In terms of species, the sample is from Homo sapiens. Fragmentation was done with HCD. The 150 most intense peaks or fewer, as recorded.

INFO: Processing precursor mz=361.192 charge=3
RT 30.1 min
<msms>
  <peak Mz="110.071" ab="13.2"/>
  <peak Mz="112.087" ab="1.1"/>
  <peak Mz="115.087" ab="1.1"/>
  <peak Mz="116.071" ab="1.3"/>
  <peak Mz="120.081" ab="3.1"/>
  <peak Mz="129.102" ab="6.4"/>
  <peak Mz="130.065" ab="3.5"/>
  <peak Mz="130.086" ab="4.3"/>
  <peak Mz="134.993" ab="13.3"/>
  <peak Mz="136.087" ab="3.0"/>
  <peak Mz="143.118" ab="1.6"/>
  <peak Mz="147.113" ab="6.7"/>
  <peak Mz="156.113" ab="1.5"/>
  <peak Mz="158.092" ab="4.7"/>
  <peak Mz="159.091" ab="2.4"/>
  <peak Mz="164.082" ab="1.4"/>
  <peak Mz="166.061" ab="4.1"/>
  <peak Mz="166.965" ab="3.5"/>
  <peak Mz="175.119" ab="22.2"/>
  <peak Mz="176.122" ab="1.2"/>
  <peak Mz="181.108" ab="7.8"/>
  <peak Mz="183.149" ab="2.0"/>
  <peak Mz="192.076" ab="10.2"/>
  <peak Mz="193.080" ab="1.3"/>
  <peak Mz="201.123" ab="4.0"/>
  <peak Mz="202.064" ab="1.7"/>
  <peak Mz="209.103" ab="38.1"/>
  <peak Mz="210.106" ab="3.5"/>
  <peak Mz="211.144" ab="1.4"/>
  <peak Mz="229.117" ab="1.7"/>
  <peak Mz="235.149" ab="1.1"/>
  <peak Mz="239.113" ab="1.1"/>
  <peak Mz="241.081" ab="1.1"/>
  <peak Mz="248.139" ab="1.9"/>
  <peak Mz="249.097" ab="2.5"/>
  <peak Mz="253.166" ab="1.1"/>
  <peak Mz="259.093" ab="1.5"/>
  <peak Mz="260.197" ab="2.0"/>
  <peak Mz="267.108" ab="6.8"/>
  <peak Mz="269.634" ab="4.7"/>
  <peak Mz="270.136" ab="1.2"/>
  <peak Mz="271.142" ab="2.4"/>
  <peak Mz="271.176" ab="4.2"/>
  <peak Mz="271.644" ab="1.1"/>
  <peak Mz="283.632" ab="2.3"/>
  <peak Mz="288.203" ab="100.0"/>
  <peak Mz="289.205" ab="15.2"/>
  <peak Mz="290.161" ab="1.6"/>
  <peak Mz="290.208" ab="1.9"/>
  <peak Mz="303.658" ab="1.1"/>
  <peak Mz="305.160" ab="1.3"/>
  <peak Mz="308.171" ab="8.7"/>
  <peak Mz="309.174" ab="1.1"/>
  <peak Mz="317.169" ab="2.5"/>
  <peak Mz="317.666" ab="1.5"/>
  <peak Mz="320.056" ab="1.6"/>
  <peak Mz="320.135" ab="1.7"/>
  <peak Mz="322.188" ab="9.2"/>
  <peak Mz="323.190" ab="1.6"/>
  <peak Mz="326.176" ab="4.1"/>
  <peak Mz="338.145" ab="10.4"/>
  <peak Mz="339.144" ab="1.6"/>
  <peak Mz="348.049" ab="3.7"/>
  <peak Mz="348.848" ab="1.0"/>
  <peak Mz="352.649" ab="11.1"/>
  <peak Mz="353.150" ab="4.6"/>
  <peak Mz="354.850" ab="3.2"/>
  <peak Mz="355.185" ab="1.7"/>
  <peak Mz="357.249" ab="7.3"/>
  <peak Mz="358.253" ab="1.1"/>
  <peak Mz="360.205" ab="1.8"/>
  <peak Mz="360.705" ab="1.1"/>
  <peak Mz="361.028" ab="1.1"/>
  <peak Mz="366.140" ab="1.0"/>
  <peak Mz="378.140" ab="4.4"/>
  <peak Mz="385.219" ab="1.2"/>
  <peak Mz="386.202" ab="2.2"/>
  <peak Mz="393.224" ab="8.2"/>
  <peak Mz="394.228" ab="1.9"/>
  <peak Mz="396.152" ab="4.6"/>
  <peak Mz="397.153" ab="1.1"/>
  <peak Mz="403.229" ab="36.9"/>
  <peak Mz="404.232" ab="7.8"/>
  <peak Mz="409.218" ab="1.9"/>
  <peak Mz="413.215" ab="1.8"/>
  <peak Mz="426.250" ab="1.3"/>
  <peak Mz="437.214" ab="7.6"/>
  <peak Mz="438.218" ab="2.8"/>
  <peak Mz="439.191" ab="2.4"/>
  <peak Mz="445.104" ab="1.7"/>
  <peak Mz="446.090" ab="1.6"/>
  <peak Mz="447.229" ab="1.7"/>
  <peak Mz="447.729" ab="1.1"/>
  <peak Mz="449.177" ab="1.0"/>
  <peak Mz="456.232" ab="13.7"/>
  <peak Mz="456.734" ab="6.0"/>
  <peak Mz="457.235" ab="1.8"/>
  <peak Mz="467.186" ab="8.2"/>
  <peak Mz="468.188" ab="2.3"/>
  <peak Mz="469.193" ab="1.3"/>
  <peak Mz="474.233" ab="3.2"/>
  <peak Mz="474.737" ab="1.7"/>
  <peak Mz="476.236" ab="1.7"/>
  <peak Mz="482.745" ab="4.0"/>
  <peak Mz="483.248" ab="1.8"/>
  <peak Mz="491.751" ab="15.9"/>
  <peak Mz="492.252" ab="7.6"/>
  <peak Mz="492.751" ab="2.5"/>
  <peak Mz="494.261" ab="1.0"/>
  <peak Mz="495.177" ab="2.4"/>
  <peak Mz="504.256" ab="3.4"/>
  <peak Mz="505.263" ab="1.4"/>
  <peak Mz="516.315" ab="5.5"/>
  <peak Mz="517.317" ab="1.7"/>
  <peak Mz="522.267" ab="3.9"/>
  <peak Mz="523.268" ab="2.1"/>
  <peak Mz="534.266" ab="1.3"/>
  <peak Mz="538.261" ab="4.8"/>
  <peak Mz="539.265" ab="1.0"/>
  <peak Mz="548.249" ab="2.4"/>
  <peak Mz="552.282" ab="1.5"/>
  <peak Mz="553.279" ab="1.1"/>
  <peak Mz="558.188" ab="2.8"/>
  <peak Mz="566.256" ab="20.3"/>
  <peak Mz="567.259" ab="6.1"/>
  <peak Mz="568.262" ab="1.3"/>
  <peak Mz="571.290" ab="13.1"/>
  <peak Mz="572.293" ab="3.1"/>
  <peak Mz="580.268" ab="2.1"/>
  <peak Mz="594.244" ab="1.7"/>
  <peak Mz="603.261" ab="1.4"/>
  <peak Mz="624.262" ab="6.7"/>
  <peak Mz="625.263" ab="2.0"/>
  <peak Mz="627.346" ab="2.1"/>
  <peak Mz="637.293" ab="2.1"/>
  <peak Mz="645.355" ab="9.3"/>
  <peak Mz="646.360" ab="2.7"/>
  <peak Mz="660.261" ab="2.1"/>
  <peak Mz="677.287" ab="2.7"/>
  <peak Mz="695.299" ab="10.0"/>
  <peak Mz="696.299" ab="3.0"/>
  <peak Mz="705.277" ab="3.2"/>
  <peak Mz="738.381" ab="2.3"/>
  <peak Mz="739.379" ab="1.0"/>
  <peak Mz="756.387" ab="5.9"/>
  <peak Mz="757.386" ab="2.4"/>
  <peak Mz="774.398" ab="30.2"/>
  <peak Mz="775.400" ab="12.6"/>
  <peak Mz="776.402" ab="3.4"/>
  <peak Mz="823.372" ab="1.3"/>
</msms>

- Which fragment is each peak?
  y1 +R (175.12), y2 +L (288.20), y3 +D (403.23), y4 +I (516.32), y5 +E (645.36), y6 +E (774.40), y7^2 +H (456.23), y8^2 +A (491.75), b3 +VAH (308.17), b4 +E (437.21), b5 +E (566.26), b5^2 (283.63), y1-NH3 (158.09), y2-NH3 (271.18), y3-H2O (385.22), y3-NH3 (386.20), y5-H2O (627.35), y6-H2O (756.39), y7-H2O^2 (447.23), y8-H2O^2 (482.75), b3-H2O (290.16), b5-H2O (548.25), a2 (143.12), a4 (409.22), a5 (538.26), int(AH-CO) (181.11), int(ID-CO) (201.12), int(AH) (209.10), int(ID) (229.12), int(HE-CO) (239.11), int(EE-H2O) (241.08), int(HE-H2O) (249.10), int(EE) (259.09), int(HE) (267.11), int(AHE-H2O) (320.14), int(AHE) (338.15), int(HEE-H2O) (378.14), int(HEE) (396.15), int(AHEE) (467.19), imm H (110.07), imm R-NH3 (112.09), y1 M+1 (176.12), int(AH) M+1 (210.11), y2 M+1 (289.21), y2 M+2 (290.21), b3 M+1 (309.17), int(HEE) M+1 (397.15), y3 M+1 (404.23), b4 M+1 (438.22), y7-H2O^2 M+1 (447.73), y7^2 M+1 (456.73), y7^2 M+2 (457.24), int(AHEE) M+1 (468.19), int(AHEE) M+2 (469.19), y8-H2O^2 M+1 (483.25), y8^2 M+1 (492.25), y8^2 M+2 (492.75), y4 M+1 (517.32), a5 M+1 (539.27), b5 M+1 (567.26), b5 M+2 (568.26), y5 M+1 (646.36), y6-H2O M+1 (757.39), y6 M+1 (775.40), y6 M+2 (776.40)

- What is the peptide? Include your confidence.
  VAHEEIDLR
Assignment confidence: 0.99
Competing matches: none in contention

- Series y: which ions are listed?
  y1, y2, y3, y4, y5, y6, y7 and y8.

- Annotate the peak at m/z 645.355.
  mz=645.355; ion=y5; description=the last 5 residues (EIDLR), charge 1+

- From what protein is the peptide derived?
  DNA repair nuclease/redox regulator APEX1 (APEX1, P27695), residues 213 to 221.